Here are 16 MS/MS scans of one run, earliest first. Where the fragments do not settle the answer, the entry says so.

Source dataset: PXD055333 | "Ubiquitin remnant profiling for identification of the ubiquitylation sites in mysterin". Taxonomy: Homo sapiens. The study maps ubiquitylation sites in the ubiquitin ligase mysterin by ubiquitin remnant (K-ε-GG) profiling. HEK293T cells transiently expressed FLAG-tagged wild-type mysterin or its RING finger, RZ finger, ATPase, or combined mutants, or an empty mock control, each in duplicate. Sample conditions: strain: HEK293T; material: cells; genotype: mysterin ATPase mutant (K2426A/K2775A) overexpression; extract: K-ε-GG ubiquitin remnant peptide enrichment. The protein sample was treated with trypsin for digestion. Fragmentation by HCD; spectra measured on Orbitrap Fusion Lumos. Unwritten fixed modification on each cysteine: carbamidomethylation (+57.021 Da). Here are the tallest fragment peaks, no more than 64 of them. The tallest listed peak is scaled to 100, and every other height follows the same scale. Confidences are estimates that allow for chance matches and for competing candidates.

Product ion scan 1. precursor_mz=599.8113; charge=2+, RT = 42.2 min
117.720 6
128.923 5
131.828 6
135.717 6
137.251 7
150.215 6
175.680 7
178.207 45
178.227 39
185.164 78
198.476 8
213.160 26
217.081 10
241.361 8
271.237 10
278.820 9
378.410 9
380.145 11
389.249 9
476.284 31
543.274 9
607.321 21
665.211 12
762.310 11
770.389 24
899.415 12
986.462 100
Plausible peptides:
1. LVSEYMSK(gg)K (high, 85%)
2. LVSEYMSKK(gg) (very low, 10%)
Calculated monoisotopic mass: 1197.6064 Da | Precursor error: +1.4 ppm | Share of listed intensity explained: 63% | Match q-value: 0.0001 | From protein: Alcohol dehydrogenase class-3 (ADH5, P11766) | Neutral mass: 1197.608 Da | Residues the ladder does not order: K8-K9
Assigned peaks (top candidate): 986.46 -> y7; 185.16 -> a2; 476.28 -> y3; 213.16 -> b2; 770.39 -> y5; 607.32 -> y4; 899.42 -> y6; 380.15 -> internal-SEY; 217.08 -> internal-SE; 543.27 -> y8 2+; 389.25 -> y2

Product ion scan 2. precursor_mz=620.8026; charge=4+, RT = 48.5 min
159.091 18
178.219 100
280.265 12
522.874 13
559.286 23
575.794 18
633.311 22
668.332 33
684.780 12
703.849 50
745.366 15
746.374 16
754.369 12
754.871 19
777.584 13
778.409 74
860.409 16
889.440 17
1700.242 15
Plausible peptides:
1. KLGEMWNNTAADDKQPYEK(gg)K (moderate, 70%)
2. KLGEMWNNTAADDKQPYEKK(gg) (very low, 15%)
From protein: High mobility group protein B1 (HMGB1, P09429) | Neutral mass: 2479.181 Da
Assigned peaks (top candidate): 778.41 -> y5; 703.85 -> y11 2+; 668.33 -> y10 2+; 559.29 -> b5; 754.87 -> y12 2+ M+1; 159.09 -> immonium W; 889.44 -> y6-NH3; 745.37 -> b6; 754.37 -> y12 2+

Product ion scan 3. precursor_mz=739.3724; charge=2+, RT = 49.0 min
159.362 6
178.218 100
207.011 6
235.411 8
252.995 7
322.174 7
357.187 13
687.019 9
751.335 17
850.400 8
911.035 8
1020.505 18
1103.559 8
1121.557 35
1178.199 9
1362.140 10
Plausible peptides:
1. NK(gg)TGLVSSTWDR (high, 90%)
Calculated monoisotopic mass: 1476.7321 Da | Precursor error: -1.3 ppm | Share of listed intensity explained: 34% | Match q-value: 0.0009 | From protein: DCC-interacting protein 13-alpha (APPL1, Q9UKG1) | Neutral mass: 1476.730 Da | Residues the ladder does not order: N1-K2, G4-L5, S7-R12
Assigned peaks: 1121.56 -> y10; 1020.51 -> y9; 751.34 -> y6; 357.19 -> b2; 850.40 -> y7

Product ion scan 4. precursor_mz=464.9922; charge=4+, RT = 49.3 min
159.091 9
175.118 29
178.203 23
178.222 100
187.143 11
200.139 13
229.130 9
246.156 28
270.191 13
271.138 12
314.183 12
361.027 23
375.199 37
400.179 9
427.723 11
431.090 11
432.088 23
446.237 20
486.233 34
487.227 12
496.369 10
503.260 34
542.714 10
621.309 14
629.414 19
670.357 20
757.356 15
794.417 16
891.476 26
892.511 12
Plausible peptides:
1. AK(gg)EADQLKQDLQEAR (moderate, 80%)
2. AKEADQLK(gg)QDLQEAR (very low, 20%)
From protein: Merlin (NF2, P35240) | Neutral mass: 1855.940 Da
Assigned peaks (top candidate): 375.20 -> y3; 486.23 -> y4-NH3; 503.26 -> y4; 175.12 -> y1; 246.16 -> y2; 757.36 -> b6; 621.31 -> b10 2+; 314.18 -> b2; 229.13 -> y2-NH3

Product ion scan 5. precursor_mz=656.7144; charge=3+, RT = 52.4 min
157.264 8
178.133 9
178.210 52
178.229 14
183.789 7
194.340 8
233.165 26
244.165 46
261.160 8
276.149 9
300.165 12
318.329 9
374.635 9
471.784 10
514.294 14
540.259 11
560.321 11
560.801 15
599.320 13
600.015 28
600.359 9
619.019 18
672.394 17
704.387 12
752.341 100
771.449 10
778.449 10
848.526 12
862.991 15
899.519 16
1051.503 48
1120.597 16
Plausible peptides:
1. IGPK(gg)KPLPDHVSIVEPK (moderate, 70%)
2. IGPKK(gg)PLPDHVSIVEPK (very low, 15%)
From protein: Small ribosomal subunit protein uS3 (RPS3, P23396) | Neutral mass: 1967.121 Da
Assigned peaks (top candidate): 244.17 -> y2; 619.02 -> y16 3+; 672.39 -> y6; 1120.60 -> y10; 899.52 -> y15 2+; 862.99 -> b15 2+; 560.80 -> y10 2+; 848.53 -> b7; 771.45 -> y7

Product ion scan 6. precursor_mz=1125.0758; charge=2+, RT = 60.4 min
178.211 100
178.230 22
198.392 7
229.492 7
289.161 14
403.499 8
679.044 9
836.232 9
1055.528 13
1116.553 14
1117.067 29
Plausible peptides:
1. RFVGHTK(gg)DVLSVAFSSDNR (low, 60%)
2. another sequence or form (low, 40%)
Neutral mass: 2248.137 Da
Assigned peaks: 289.16 -> y2; 1116.55 -> precursor-NH3 2+; 1055.53 -> b8

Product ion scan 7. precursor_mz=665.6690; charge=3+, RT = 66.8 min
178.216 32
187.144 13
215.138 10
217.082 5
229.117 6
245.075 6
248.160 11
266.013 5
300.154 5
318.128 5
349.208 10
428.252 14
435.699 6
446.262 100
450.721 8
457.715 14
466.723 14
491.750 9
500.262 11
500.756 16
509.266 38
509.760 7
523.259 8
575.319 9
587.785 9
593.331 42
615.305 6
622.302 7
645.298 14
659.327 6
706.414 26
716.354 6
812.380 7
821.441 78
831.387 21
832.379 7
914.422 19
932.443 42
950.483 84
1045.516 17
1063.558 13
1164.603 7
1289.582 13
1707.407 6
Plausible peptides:
1. KDEK(gg)TDTLEDLFPTTK (moderate, 80%)
2. K(gg)DEKTDTLEDLFPTTK (very low, 20%)
From protein: X-ray repair cross-complementing protein 5 (XRCC5, P13010) | Neutral mass: 1993.985 Da
Assigned peaks (top candidate): 446.26 -> y4; 950.48 -> y8; 821.44 -> y7; 932.44 -> b7; 593.33 -> y5; 706.41 -> y6; 831.39 -> b6; 914.42 -> b7-H2O; 1045.52 -> b8; 466.72 -> b7 2+; 457.72 -> b7-H2O 2+; 428.25 -> y4-H2O; 645.30 -> b10 2+; 187.14 -> internal-TL-CO; 1289.58 -> b10; 1063.56 -> y9; 248.16 -> y2; 349.21 -> y3; 215.14 -> internal-TL; 575.32 -> y5-H2O; 587.79 -> b9 2+; 523.26 -> b8 2+; 1164.60 -> y10; 615.31 -> b4; 716.35 -> b5; 245.08 -> internal-DE; 229.12 -> internal-DL; 300.15 -> internal-PTT; 217.08 -> internal-TD; 318.13 -> internal-TDT

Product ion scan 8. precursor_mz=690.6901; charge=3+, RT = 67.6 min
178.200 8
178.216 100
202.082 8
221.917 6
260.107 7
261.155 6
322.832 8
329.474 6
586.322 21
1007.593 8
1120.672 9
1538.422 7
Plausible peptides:
1. SNTPILVDGK(gg)DVMPEVNK (low, 60%)
2. another sequence or form (low, 40%)
Neutral mass: 2069.048 Da
Assigned peaks: 586.32 -> y5; 202.08 -> b2; 261.16 -> y2

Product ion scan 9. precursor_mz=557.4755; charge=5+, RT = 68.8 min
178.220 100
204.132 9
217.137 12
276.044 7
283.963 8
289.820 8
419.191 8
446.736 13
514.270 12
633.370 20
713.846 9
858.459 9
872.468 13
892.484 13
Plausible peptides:
1. LK(gg)TEGNEQMKVENFEAAVHFYGK (very low, 35%)
2. LKTEGNEQMK(gg)VENFEAAVHFYGK (very low, 25%)
3. another sequence or form (low, 40%)
Neutral mass: 2782.341 Da
Assigned peaks (top candidate): 446.74 -> y8 2+; 892.48 -> y8; 514.27 -> y4; 204.13 -> y2

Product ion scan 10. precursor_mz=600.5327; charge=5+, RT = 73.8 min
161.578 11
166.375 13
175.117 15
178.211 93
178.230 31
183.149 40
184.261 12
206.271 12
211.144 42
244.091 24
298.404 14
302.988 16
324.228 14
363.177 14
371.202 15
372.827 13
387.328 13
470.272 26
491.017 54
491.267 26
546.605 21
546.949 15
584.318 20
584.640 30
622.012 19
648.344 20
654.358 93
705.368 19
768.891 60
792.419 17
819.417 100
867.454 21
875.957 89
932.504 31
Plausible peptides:
1. QDLVK(gg)AGVLPLLTGAITHHGHHTDVVR (high, 90%)
Calculated monoisotopic mass: 2997.6261 Da | Precursor error: +0.3 ppm | Share of listed intensity explained: 60% | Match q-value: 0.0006 | From protein: Armadillo repeat-containing protein 6 (ARMC6, Q6NXE6) | Neutral mass: 2997.627 Da | Residues the ladder does not order: Q1-D2, L3-L9, G14-V26
Assigned peaks: 819.42 -> y15 2+; 654.36 -> y18 3+; 875.96 -> y16 2+; 768.89 -> y14 2+; 211.14 -> internal-LP; 183.15 -> internal-LP-CO; 932.50 -> y17 2+; 470.27 -> y4-H2O; 244.09 -> b2; 867.45 -> y16-NH3 2+; 546.61 -> y15 3+; 584.32 -> y16 3+; 622.01 -> y17 3+; 175.12 -> y1; 371.20 -> internal-K(gg)AG; 324.23 -> internal-LPL

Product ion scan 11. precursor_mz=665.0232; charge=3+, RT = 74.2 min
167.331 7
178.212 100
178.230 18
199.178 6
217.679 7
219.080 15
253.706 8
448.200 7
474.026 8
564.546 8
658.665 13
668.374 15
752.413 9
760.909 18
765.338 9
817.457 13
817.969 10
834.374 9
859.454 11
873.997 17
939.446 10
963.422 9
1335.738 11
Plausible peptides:
1. DMLLANPHELSLLK(gg)ER (high, 90%)
Calculated monoisotopic mass: 1992.0462 Da | Precursor error: +0.8 ppm | Share of listed intensity explained: 26% | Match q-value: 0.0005 | From protein: Protein DDI1 homolog 2 (DDI2, Q5TDH0) | Neutral mass: 1992.048 Da | Residues the ladder does not order: D1-M2, A5-N6, P7-R16
Assigned peaks: 760.91 -> y12 2+; 874.00 -> y14 2+; 219.08 -> a2; 668.37 -> y10 2+; 817.46 -> y13 2+; 1335.74 -> y10

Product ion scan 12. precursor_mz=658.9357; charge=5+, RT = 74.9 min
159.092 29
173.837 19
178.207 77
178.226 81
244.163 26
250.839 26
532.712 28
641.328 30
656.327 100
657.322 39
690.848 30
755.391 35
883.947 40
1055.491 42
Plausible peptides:
1. PEEM(ox)DKPLISLHLVDSDSSLAK(gg)VPDEAPK (very low, 35%)
2. PEEM(ox)DK(gg)PLISLHLVDSDSSLAKVPDEAPK (very low, 25%)
3. another sequence or form (low, 40%)
Neutral mass: 3289.642 Da
Assigned peaks (top candidate): 656.33 -> y6; 1055.49 -> b19 2+; 755.39 -> y7; 244.16 -> y2

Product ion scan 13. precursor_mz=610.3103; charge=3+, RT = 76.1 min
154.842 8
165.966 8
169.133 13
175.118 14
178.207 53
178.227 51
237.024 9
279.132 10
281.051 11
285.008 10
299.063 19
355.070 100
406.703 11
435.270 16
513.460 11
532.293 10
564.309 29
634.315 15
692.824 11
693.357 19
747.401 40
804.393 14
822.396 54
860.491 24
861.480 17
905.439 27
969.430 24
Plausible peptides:
1. IK(gg)DYLLM(ox)EEEFIR (very high, 99%)
Calculated monoisotopic mass: 1827.9077 Da | Precursor error: +0.8 ppm | Share of listed intensity explained: 44% | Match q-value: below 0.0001 | From protein: 26S proteasome regulatory subunit 4 (PSMC1, P62191) | Neutral mass: 1827.909 Da | Residues the ladder does not order: I1-Y4, F11-I12
Assigned peaks: 822.40 -> y6; 747.40 -> b5; 564.31 -> y4; 905.44 -> y7-CH4SO; 969.43 -> y7; 860.49 -> b6; 693.36 -> y5; 435.27 -> y3; 634.32 -> b4; 175.12 -> y1; 804.39 -> y6-H2O

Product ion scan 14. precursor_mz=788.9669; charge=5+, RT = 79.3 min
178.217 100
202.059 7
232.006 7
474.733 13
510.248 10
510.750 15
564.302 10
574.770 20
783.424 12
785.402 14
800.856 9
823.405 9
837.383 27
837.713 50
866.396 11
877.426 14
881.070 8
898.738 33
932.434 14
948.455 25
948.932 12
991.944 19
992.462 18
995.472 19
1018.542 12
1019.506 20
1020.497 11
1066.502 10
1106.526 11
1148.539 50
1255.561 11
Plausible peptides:
1. RPFFEEAAAEVPSPDSEVSSYSSK(gg)YAPHSWPESR (high, 90%)
Calculated monoisotopic mass: 3939.7976 Da | Precursor error: +0.1 ppm | Share of listed intensity explained: 57% | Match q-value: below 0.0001 | From protein: Melanoma-associated antigen E1 (MAGEE1, Q9HCI5) | Neutral mass: 3939.798 Da | Residues the ladder does not order: R1-A7, P14-V18, S19-Y21, S22-Y25, P27-R34
Assigned peaks: 837.71 -> y21 3+ M+1; 1148.54 -> b10; 898.74 -> y23 3+; 837.38 -> y21 3+; 948.46 -> b8; 1019.51 -> b9; 574.77 -> b10 2+; 995.47 -> y8; 991.94 -> y16 2+; 877.43 -> b7; 474.73 -> b8 2+; 866.40 -> y22 3+; 1255.56 -> y21 2+; 1066.50 -> y9; 510.25 -> b9 2+; 823.41 -> y13 2+

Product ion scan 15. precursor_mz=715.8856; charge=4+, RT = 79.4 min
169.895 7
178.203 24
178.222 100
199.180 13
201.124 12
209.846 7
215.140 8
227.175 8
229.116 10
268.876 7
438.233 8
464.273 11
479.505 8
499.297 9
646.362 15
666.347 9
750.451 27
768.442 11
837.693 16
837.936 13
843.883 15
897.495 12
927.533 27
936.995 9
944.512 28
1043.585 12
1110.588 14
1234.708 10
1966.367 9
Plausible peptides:
1. LDGEIIPHIPANQEVLNK(gg)VEVQYK (low, 60%)
2. another sequence or form (low, 40%)
Neutral mass: 2859.513 Da
Assigned peaks: 1110.59 -> y18 2+; 201.12 -> a2; 229.12 -> b2; 937.00 -> y15 2+; 666.35 -> y5; 438.23 -> y3

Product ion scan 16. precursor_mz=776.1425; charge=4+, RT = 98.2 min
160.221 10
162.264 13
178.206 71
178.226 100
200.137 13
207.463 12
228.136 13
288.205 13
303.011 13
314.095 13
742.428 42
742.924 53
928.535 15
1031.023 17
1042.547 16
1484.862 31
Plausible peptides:
1. NIGWGTDQGIGGFGEEPGIK(gg)SQLMNLIR (low, 60%)
2. another sequence or form (low, 40%)
Neutral mass: 3100.541 Da
Assigned peaks: 742.92 -> y12 2+ M+1; 742.43 -> y12 2+; 288.21 -> y2; 200.14 -> a2; 228.14 -> b2